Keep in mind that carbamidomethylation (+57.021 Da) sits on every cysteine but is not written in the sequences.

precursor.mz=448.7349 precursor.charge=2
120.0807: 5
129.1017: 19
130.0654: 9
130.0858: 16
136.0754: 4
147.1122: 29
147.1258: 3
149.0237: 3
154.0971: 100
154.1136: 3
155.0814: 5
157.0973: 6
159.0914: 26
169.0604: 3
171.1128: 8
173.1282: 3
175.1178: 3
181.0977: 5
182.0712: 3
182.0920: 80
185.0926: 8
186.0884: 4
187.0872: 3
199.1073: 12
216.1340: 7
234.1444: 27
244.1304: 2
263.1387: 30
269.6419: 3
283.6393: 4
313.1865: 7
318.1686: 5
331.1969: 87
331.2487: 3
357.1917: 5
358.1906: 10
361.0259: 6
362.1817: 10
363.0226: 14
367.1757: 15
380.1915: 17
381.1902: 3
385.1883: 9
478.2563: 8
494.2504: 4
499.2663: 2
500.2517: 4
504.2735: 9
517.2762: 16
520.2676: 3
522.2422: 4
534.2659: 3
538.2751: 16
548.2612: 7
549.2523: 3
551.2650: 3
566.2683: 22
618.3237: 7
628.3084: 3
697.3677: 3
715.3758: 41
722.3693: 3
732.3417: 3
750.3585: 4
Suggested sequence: not identified
Precursor neutral mass: 895.455 Da

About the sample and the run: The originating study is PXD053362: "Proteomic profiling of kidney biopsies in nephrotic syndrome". Species: Homo sapiens. Kidney biopsies from children and adults with idiopathic nephrotic syndrome, classified as minimal change disease or focal segmental glomerulosclerosis across three age groups, were laser-microdissected into glomeruli and tubulointerstitium and analysed by label-free proteomics. The aim was to find proteomic patterns related to histological pattern and age. Experimental condition: material: laser-microdissected kidney biopsy tissue (FFPE); clinical group: idiopathic nephrotic syndrome. Proteolysis was carried out with trypsin. Spectra were recorded on Orbitrap Exploris 480 using HCD fragmentation.